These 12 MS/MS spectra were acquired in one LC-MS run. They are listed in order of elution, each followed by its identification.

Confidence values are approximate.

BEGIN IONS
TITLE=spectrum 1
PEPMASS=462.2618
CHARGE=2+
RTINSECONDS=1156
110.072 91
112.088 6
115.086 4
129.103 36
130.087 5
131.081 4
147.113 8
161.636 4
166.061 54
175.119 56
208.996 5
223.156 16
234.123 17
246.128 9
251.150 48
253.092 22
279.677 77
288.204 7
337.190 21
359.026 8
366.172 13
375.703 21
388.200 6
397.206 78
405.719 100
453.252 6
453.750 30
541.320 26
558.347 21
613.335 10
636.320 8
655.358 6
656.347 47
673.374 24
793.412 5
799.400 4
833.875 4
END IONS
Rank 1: IHDNRIR
Reliability: 0.98
Modifications: none; Elemental formula: C38H66N16O11; Precursor error: -0.7 ppm; Intensity explained: 78%; Cleavages seen: 5 of 6; Order not shown by the fragments: N4-R5
Fragment assignments: 110.072 immonium H, 112.088 immonium R-NH3, 175.119 y1, 223.156 a2, 251.150 b2, 253.092 internal HD, 279.677 y4 2+, 288.204 y2, 337.190 y5 2+, 366.172 b3, 397.206 y6-NH3 2+, 405.719 y6 2+, 453.252 precursor-H2O 2+, 453.750 precursor-NH3 2+, 541.320 y4-NH3, 558.347 y4, 636.320 b5, 655.358 y5-H2O, 656.347 y5-NH3, 673.374 y5, 793.412 y6-NH3

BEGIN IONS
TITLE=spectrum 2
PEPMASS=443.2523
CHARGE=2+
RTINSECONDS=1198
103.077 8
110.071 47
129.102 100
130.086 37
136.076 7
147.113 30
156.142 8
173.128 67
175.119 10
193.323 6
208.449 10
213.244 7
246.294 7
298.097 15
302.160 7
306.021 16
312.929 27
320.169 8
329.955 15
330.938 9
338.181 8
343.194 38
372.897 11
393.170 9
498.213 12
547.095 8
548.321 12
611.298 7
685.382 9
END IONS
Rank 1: SLHC(cam)LKK
Reliability: 0.98
Modifications: carbamidomethylation on C4; Elemental formula: C38H68N12O10S; Precursor error: -0.2 ppm; Intensity explained: 70%; Cleavages seen: 5 of 6; Order not shown by the fragments: S1-L2
Fragment assignments: 110.071 immonium H, 129.102 y1-H2O, 130.086 y1-NH3, 147.113 y1, 173.128 a2, 298.097 internal HC(cam), 320.169 b3-H2O, 338.181 b3, 343.194 y5 2+, 498.213 b4, 548.321 y4, 611.298 b5, 685.382 y5

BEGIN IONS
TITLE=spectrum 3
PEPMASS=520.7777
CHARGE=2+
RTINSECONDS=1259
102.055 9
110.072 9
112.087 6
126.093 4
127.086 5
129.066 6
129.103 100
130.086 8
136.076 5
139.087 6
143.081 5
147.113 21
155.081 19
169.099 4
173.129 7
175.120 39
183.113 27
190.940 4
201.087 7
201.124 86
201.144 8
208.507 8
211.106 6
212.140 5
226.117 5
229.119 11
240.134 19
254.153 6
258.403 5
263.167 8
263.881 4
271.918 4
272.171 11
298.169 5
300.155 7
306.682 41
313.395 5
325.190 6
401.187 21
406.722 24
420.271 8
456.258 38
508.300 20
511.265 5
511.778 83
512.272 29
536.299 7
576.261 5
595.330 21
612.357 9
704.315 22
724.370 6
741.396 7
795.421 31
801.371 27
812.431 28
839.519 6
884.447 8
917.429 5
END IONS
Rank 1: EVAESPRPR
Reliability: 0.99
Modifications: none; Elemental formula: C43H73N15O15; Precursor error: -0.2 ppm; Intensity explained: 56%; Cleavages seen: 7 of 8; Order not shown by the fragments: P6-R7
Fragment assignments: 102.055 a1, 112.087 immonium R-NH3, 175.120 y1, 201.087 internal AE, 201.124 a2, 211.106 b2-H2O, 229.119 b2, 263.167 y4 2+, 272.171 y2, 298.169 y5-NH3 2+, 300.155 b3, 306.682 y5 2+, 406.722 y7 2+, 456.258 y8 2+, 508.300 y4-NH3, 511.778 precursor-H2O 2+, 512.272 precursor-NH3 2+, 595.330 y5-NH3, 612.357 y5, 724.370 y6-NH3, 741.396 y6, 795.421 y7-NH3, 812.431 y7

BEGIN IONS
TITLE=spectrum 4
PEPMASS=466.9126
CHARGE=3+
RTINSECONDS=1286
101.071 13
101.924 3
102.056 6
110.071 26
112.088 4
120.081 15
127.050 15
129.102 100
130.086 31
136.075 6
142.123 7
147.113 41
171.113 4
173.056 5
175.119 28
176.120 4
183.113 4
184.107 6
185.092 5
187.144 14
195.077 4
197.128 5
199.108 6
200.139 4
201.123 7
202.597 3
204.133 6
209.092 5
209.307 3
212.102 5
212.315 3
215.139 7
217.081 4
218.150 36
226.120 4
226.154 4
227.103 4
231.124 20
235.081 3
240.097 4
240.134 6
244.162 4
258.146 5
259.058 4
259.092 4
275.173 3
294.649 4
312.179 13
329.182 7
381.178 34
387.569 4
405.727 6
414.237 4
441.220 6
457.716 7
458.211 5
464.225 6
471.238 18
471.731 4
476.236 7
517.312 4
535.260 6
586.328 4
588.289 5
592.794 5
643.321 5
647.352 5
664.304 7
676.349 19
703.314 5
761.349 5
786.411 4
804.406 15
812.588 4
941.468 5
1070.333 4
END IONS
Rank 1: LTDKHQSIEEAK
Reliability: 0.99
Modifications: none; Elemental formula: C59H99N17O22; Precursor error: +0.7 ppm; Intensity explained: 52%; Cleavages seen: 8 of 11; Order not shown by the fragments: D3-K4, S7-I8
Fragment assignments: 101.071 immonium Q, 102.056 immonium E, 110.071 immonium H, 129.102 y1-H2O, 130.086 y1-NH3, 147.113 y1, 187.144 a2, 197.128 b2-H2O, 200.139 y2-H2O, 201.123 y2-NH3, 215.139 b2, 218.150 y2, 329.182 y3-H2O, 471.238 y8 2+, 476.236 y4, 592.794 y10 2+, 643.321 y11 2+, 676.349 y6, 786.411 y7-H2O, 804.406 y7, 941.468 y8

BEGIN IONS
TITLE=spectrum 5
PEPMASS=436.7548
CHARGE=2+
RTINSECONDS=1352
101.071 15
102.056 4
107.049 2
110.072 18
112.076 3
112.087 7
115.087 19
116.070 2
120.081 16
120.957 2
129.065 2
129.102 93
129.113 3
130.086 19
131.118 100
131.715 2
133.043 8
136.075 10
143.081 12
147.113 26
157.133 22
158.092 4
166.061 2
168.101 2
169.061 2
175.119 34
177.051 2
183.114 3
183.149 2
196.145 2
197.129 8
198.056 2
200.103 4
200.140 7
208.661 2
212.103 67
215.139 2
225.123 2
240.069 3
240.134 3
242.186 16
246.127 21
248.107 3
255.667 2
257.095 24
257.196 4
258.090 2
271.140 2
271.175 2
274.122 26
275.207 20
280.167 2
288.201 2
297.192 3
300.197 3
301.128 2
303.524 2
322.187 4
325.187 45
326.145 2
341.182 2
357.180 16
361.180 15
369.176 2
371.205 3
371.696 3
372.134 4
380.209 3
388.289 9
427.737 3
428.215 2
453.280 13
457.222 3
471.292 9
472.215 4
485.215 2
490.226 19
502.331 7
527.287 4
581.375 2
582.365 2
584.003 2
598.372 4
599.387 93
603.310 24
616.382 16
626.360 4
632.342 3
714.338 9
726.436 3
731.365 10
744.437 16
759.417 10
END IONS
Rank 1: LC(cam)PNIKK
Reliability: 0.99
Modifications: carbamidomethylation on C2; Elemental formula: C38H69N11O10S; Precursor error: +0.1 ppm; Intensity explained: 39%; Cleavages seen: 6 of 6; Order not shown by the fragments: none
Fragment assignments: 129.102 y1-H2O, 130.086 y1-NH3, 133.043 immonium C(cam), 147.113 y1, 246.127 a2, 257.196 y2-H2O, 274.122 b2, 275.207 y2, 300.197 y5 2+, 325.187 internal PNI, 371.696 y6-NH3 2+, 372.134 internal C(cam)PN, 380.209 y6 2+, 388.289 y3, 453.280 internal PNIK, 457.222 a4, 485.215 b4, 502.331 y4, 582.365 y5-NH3, 599.387 y5, 759.417 y6
Another precursor seems to contribute: AAQLEGER/2 at m/z 437.22, with 143.081 b2, 175.119 y1, 271.140 b3, 361.180 y3, 490.226 y4, 603.310 y5, 731.365 y6

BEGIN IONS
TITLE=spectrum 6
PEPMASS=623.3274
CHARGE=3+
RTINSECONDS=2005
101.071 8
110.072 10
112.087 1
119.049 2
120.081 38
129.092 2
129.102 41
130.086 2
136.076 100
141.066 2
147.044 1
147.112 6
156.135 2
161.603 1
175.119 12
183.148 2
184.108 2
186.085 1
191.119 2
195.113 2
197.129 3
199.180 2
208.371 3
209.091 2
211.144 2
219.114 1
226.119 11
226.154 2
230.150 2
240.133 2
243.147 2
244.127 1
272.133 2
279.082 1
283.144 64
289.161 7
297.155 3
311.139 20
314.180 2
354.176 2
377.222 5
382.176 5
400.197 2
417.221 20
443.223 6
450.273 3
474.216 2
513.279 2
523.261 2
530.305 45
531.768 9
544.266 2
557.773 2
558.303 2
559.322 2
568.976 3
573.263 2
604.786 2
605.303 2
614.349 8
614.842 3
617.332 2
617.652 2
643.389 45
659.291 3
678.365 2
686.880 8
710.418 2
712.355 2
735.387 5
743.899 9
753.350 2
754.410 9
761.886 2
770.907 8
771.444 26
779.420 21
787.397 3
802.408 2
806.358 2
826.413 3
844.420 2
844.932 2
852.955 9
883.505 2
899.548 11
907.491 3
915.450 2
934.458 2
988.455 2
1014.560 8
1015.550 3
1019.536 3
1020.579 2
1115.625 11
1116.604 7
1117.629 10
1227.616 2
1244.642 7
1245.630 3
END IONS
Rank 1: YFANKETDKQILQNR
Reliability: 0.99
Modifications: none; Elemental formula: C82H130N24O26; Precursor error: +0.8 ppm; Intensity explained: 72%; Cleavages seen: 14 of 14; Order not shown by the fragments: none
Fragment assignments: 101.071 immonium Q, 112.087 immonium R-NH3, 120.081 immonium F, 136.076 immonium Y, 175.119 y1, 186.085 internal AN, 191.119 internal FA-CO, 219.114 internal FA, 243.147 internal NK, 244.127 internal DK, 272.133 y2-NH3, 283.144 a2, 289.161 y2, 311.139 b2, 314.180 internal ANK, 354.176 a3, 382.176 b3, 400.197 y3-NH3, 417.221 y3, 443.223 internal ANKE, 450.273 y7 2+, 474.216 internal KETD, 513.279 y4-NH3, 530.305 y4, 558.303 y9 2+, 604.786 b10-NH3 2+, 617.332 precursor-H2O 3+, 617.652 precursor-NH3 3+, 643.389 y5, 678.365 y11-NH3 2+, 686.880 y11 2+, 735.387 y12-NH3 2+, 743.899 y12 2+, 753.350 b6, 754.410 y6-NH3, 770.907 y13-NH3 2+, 771.444 y6, 779.420 y13 2+, 852.955 y14 2+, 899.548 y7, 1014.560 y8, 1115.625 y9, 1227.616 y10-NH3, 1244.642 y10

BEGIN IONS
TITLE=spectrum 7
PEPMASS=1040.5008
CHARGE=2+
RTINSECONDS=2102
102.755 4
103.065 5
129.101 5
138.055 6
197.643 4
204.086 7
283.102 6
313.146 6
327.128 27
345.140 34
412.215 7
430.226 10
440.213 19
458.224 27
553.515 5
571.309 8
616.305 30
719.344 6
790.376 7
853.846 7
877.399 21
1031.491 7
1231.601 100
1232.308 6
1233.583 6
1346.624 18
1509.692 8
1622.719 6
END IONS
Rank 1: ETNLLYDPKESASSNQQR
Reliability: 0.90
Modifications: none; Elemental formula: C86H138N26O34; Precursor error: +0.1 ppm; Intensity explained: 80%; Cleavages seen: 8 of 17; Order not shown by the fragments: E1-N3, P8-E10, S13-R18
Fragment assignments: 327.128 b3-H2O, 345.140 b3, 430.226 a4, 440.213 b4-H2O, 458.224 b4, 571.309 b5, 616.305 y11 2+, 719.344 y6, 790.376 y7, 877.399 y8, 1031.491 precursor-H2O 2+, 1231.601 y11, 1346.624 y12, 1509.692 y13

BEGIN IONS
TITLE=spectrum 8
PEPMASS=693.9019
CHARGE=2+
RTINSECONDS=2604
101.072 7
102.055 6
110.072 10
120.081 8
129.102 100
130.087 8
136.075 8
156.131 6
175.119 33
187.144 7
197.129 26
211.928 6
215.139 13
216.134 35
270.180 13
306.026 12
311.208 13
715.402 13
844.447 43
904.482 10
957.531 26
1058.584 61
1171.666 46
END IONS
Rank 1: SKLTIEVAELQR
Reliability: 0.99
Modifications: none; Elemental formula: C60H107N17O20; Precursor error: +1.0 ppm; Intensity explained: 65%; Cleavages seen: 6 of 11; Order not shown by the fragments: S1-K2, V7-Q11
Fragment assignments: 101.072 immonium Q, 102.055 immonium E, 175.119 y1, 187.144 internal LT-CO, 197.129 internal LT-H2O, 215.139 internal LT, 216.134 b2, 311.208 b3-H2O, 715.402 y6, 844.447 y7, 957.531 y8, 1058.584 y9, 1171.666 y10

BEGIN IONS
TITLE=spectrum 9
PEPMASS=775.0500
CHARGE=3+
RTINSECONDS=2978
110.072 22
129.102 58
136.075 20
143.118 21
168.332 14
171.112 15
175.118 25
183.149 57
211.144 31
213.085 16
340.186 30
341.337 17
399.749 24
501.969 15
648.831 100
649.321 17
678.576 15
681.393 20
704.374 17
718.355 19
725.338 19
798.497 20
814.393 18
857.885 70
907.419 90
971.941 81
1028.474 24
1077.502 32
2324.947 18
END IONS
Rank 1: GLPLEVSSEDHMDDGSPIRLR
Reliability: 0.90
Modifications: none; Elemental formula: C97H159N29O35S; Precursor error: +0.3 ppm; Intensity explained: 68%; Cleavages seen: 9 of 20; Order not shown by the fragments: G1-L2, S8-D10, H11-D14, G15-L20
Fragment assignments: 110.072 immonium H, 143.118 a2, 171.112 b2, 175.118 y1, 183.149 internal LP-CO, 211.144 internal LP, 340.186 internal PLE, 399.749 y7 2+, 648.831 y11 2+, 798.497 y7, 814.393 y14 2+, 857.885 y15 2+, 907.419 y16 2+, 971.941 y17 2+, 1028.474 y18 2+

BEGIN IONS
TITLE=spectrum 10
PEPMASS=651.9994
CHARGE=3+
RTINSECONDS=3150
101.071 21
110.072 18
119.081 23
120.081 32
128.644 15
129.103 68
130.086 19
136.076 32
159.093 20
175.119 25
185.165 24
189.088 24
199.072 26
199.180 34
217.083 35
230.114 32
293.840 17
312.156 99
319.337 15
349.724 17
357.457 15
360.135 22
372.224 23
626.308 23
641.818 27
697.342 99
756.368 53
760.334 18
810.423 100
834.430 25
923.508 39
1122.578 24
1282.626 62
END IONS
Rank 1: DTLITQC(cam)AQILAC(cam)YRK
Reliability: 0.90
Modifications: carbamidomethylation on C7 and carbamidomethylation on C13; Elemental formula: C83H140N24O26S2; Precursor error: -2.5 ppm; Intensity explained: 67%; Cleavages seen: 7 of 15; Order not shown by the fragments: D1-T2, T5-Q6, C7-Q9, C13-K16
Fragment assignments: 101.071 immonium Q, 129.103 y1-H2O, 130.086 y1-NH3, 136.076 immonium Y, 189.088 a2, 199.072 b2-H2O, 217.083 b2, 230.114 internal TQ, 312.156 b3-H2O, 626.308 y4, 641.818 y10 2+, 697.342 y5, 756.368 y12 2+, 810.423 y6, 923.508 y7, 1282.626 y10

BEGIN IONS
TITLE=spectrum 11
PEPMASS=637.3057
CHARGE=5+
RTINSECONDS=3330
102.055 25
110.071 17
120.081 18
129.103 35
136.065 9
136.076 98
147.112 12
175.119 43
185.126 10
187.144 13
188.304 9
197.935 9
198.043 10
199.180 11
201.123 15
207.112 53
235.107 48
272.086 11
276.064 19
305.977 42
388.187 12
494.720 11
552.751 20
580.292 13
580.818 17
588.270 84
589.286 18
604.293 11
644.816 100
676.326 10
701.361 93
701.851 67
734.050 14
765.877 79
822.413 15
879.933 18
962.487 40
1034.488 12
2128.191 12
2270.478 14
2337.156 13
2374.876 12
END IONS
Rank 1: YAELRDTINTSC(cam)DIELLAAC(cam)REEFHR
Reliability: 0.90
Modifications: carbamidomethylation on C12 and carbamidomethylation on C20; Elemental formula: C134H212N40O46S2; Precursor error: +0.0 ppm; Intensity explained: 68%; Cleavages seen: 11 of 25; Order not shown by the fragments: Y1-A2, E3-I8, N9-T10, S11-C12, A19-H25
Fragment assignments: 102.055 immonium E, 110.071 immonium H, 120.081 immonium F, 136.076 immonium Y, 175.119 y1, 185.126 internal LA, 207.112 a2, 235.107 b2, 276.064 internal C(cam)D, 552.751 y8 2+, 580.292 b10-H2O 2+, 588.270 y9 2+, 589.286 b10 2+, 644.816 y10 2+, 701.361 y11 2+, 765.877 y12 2+, 822.413 y13 2+, 879.933 y14 2+, 962.487 b8

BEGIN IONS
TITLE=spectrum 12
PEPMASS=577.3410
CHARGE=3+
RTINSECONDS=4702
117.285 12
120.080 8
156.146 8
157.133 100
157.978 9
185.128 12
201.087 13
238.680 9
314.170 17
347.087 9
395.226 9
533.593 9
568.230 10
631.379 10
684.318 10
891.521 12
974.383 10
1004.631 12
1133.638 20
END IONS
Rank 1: AIEALVELFLNELKK
Reliability: 0.90
Modifications: none; Elemental formula: C81H136N18O23; Precursor error: -0.8 ppm; Intensity explained: 69%; Cleavages seen: 6 of 14; Order not shown by the fragments: A1-I2, A4-V6, F9-L10, N11-K15
Fragment assignments: 120.080 immonium F, 157.133 a2, 185.128 b2, 201.087 internal EA, 314.170 b3, 631.379 y5, 891.521 y7, 1004.631 y8, 1133.638 y9

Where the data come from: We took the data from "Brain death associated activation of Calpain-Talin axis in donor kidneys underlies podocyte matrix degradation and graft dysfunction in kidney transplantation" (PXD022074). Species of origin: Homo sapiens. Conditions of this sample: run type: fraction series; material: kidney cortex biopsy, pooled; fraction: gel slice 06. The proteins had been digested by trypsin. The mass spectrometer used for acquisition was Q Exactive HF.